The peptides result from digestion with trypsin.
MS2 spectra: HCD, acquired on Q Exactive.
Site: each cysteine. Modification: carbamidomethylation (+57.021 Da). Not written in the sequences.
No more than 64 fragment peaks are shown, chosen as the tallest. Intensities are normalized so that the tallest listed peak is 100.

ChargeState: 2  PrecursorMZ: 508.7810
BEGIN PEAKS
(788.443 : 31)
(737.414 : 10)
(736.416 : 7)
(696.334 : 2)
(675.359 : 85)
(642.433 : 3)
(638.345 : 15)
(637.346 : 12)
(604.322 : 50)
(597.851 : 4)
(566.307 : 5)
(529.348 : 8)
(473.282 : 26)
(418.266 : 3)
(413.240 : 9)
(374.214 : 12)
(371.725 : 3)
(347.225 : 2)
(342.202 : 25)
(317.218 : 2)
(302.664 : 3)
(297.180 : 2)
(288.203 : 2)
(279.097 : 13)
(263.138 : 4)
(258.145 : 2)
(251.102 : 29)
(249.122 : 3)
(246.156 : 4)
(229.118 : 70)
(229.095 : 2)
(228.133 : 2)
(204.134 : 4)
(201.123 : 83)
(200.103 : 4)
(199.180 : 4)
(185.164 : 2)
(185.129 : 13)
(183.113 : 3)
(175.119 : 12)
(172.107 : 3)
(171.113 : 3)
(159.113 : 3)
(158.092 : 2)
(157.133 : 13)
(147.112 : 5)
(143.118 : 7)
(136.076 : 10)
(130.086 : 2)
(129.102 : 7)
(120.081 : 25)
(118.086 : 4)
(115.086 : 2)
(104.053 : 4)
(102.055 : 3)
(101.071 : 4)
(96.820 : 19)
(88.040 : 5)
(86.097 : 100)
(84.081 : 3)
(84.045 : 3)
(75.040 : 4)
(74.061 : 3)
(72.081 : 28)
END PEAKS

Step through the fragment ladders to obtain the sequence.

In neutral form, the 2+ precursor at m/z 508.7810 has a mass of 1015.547 Da.

Reading from the C-terminal end, the y series starts at water plus a proton (19.018):
y1 175.119: +156.101 = R
y2 246.156: +71.037 = A
y3 374.214: +128.058 = Q
y4 473.282: +99.068 = V
y5 604.322: +131.040 = M
y6 675.359: +71.037 = A
y7 788.443: +113.084 = L/I
Intact peptide (MH+) less the final y ion: 228.11 = a gap (could be D + L/I, or E + V, or M + P, in either order)

b series read N-terminus first; origin at a proton (1.007):
b2 229.118: +228.111 = a gap (could be D + L/I, or E + V, or M + P, in either order)
b3 342.202: +113.084 = L/I
b4 413.240: +71.038 = A

Combined: (228.111 Da)LAMVQAR. These steps give only the mass of each gap. Leu and Ile weigh the same, so both are written L.

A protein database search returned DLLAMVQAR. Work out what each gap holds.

DL weighs 228.111, for the gap of 228.111.
Its calculated mass is 1015.548 Da, and the precursor gives 1015.547.

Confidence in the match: 0.99
Peak labels: 72.081: imm(V); 84.045: imm(Q-NH3); 86.097: imm(L/I); 88.040: a1; 101.071: imm(Q); 104.053: imm(M); 157.133: LA-CO internal; 158.092: y1-NH3; 172.107: QA-CO internal; 175.119: y1; 185.129: LA internal; 200.103: QA internal; 201.123: a2; 228.133: VQ internal; 229.118: b2; 246.156: y2; 302.664: y5^2; 342.202: b3; 374.214: y3; 413.240: b4; 473.282: y4; 604.322: y5; 675.359: y6; 788.443: y7